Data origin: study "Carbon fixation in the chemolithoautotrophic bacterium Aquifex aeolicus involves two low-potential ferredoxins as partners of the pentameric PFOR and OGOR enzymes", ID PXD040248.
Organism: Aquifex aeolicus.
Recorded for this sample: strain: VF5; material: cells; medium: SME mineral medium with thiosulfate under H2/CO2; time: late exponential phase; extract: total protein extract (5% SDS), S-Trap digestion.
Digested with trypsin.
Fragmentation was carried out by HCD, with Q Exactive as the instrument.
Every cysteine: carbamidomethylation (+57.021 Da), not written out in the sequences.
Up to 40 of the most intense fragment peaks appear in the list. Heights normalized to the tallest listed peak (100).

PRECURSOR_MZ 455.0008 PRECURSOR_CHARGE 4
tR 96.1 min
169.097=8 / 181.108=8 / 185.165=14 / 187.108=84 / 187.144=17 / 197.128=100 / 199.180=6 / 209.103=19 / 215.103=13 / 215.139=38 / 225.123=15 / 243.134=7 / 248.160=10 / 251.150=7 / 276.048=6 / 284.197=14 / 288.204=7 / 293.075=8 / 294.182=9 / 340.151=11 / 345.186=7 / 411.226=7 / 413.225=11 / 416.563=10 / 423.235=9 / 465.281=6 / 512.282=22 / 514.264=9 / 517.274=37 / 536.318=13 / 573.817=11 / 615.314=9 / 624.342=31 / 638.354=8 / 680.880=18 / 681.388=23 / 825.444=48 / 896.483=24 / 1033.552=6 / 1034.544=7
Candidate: EIDVLTIHAPLTHETK
Reliability: secure
Modifications: none
Calculated mass: 1815.9731 Da
Share of listed intensity explained: 67%
Bond coverage: 10 of 15
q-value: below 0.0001
Species: Aquifex aeolicus
Measured neutral mass: 1815.974 Da
Order not fixed by the main ion series: E1-I2, D3-V4, P10-L11, H13-E14, T15-K16
Fragment matches: 169.10 (int. AP); 181.11 (int. HA-CO); 187.11 (int. DV-CO); 209.10 (int. HA); 215.10 (int. DV); 215.14 (a2); 225.12 (b2-H2O); 243.13 (b2); 248.16 (y2); 251.15 (int. IH); 340.15 (b3-H2O); 345.19 (y9 3+); 413.23 (y7 2+); 416.56 (y11 3+); 423.24 (int. TIHA); 465.28 (int. LTIH); 514.26 (y4); 517.27 (y9 2+); 573.82 (y10 2+); 615.31 (y5); 624.34 (y11 2+); 680.88 (y12 2+); 681.39 (y12 2+ iso1); 825.44 (y7); 896.48 (y8); 1033.55 (y9)